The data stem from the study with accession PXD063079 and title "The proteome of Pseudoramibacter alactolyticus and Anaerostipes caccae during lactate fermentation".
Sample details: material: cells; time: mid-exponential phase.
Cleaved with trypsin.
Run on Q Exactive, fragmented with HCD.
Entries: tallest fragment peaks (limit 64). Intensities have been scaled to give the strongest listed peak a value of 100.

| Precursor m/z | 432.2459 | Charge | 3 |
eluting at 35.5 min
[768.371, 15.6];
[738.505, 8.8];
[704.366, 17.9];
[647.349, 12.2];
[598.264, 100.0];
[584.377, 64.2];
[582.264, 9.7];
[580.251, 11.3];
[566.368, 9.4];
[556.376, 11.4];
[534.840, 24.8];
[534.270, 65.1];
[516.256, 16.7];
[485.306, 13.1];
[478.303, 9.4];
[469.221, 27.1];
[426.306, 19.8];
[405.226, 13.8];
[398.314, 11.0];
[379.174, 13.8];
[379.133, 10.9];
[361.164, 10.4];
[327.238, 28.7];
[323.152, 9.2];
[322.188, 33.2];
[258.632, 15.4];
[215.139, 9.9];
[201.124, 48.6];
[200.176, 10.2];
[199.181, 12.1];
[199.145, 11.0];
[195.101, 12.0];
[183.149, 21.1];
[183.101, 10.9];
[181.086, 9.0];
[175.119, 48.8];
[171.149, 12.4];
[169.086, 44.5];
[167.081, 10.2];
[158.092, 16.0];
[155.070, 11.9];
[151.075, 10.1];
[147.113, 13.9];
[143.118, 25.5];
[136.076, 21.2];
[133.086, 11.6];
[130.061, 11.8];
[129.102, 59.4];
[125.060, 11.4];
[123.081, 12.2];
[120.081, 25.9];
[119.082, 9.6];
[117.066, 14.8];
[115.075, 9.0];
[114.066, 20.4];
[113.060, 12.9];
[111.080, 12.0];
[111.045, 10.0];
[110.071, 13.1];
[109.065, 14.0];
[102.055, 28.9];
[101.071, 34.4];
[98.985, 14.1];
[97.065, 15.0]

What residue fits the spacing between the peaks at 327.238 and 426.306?
The residue mass of valine (V) is 99.068, which matches the gap of 99.068.

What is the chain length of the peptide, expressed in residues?
It contains 11 residues.

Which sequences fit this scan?
KVVVTGIEM[+15.9949]FR
Conf.: near certain, 99%
Alternative assignments: nothing close

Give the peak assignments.
102.055 (E immonium), 120.081 (F immonium), 158.092 (y_1-17), 175.119 (y_1), 200.176 (a_2), 322.188 (y_2), 327.238 (b_3), 398.314 (a_4), 405.226 (y_3-64), 426.306 (b_4), 469.221 (y_3), 534.270 (y_4-64), 566.368 (b_6-18), 580.251 (y_4-18), 584.377 (b_6), 598.264 (y_4), 647.349 (y_5-64), 768.371 (y_6)

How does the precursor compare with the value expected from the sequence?
The computed m/z is 432.2444; the error is therefore +3.4 ppm.

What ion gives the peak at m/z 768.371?
The annotation at m/z 768.371 is y_6, which stands for the last 6 residues (GIEMFR), charge 1+.

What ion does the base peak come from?
The annotation at m/z 598.264 is y_4, which stands for the last 4 residues (EMFR), charge 1+.

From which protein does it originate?
Elongation factor Tu (tuf, B0MHF0, Anaerostipes caccae), residues 256 to 266.